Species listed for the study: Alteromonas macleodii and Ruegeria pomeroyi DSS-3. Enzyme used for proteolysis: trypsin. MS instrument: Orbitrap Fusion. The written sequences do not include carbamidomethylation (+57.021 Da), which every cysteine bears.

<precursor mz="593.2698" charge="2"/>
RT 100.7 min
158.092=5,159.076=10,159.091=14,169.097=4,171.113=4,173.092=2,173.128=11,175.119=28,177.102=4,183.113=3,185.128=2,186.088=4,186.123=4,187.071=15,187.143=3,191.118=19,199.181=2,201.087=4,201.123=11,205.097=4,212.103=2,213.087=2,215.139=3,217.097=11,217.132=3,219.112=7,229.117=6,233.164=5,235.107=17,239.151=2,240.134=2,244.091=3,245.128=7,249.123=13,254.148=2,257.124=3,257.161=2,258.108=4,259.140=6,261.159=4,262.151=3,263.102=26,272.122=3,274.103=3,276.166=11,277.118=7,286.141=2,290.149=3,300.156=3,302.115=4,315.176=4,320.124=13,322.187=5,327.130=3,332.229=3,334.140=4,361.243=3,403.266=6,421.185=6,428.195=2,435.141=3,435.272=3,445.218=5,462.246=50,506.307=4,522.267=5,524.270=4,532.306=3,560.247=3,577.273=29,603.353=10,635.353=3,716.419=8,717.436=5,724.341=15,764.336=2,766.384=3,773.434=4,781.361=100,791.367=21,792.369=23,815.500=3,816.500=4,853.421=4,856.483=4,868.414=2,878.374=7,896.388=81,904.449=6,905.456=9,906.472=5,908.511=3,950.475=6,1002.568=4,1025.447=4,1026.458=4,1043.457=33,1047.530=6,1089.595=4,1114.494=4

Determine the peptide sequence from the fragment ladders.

The precursor at m/z 593.2698, charge 2+, has a neutral mass of 1184.525 Da.

y series, C-terminal residue first, counted from water plus a proton (19.018):
y1 175.119: +156.101 = R
y2 276.166: +101.047 = T
y3 462.246: +186.080 = W
y4 577.273: +115.027 = D
y5 724.341: +147.068 = F
y6 781.361: +57.020 = G
y7 896.388: +115.027 = D
y8 1043.457: +147.069 = F
y9 1114.494: +71.037 = A
Whole peptide (MH+) minus the last y ion: 71.04 = A

The assignment is AAFDGFDWTR, and calculation gives its mass as 1184.525 Da.

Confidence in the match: 99%
Annotated peaks:
| m/z | ion |
|---|---|
| 781.361 | y6 |
| 896.388 | y7 |
| 462.246 | y3 |
| 1043.457 | y8 |
| 577.273 | y4 |
| 175.119 | y1 |
| 263.102 | FD internal |
| 191.118 | AF-CO internal |
| 235.107 | FD-CO internal |
| 724.341 | y5 |
| 159.091 | imm W |
| 320.124 | FDG internal |
| 276.166 | y2 |
| 878.374 | y7-H2O |
| 219.112 | AF internal |
| 259.140 | y2-NH3 |
| 158.092 | y1-NH3 |
| 445.218 | y3-NH3 |
| 334.140 | AFD internal |
| 1026.458 | y8-H2O isotope |
| 1025.447 | y8-H2O |
| 205.097 | GF internal |
| 1114.494 | y9 |
| 177.102 | GF-CO internal |
| 302.115 | DW internal |
| 290.149 | b3 |
| 560.247 | y4-NH3 |
| 262.151 | a3 |
| 764.336 | y6-NH3 |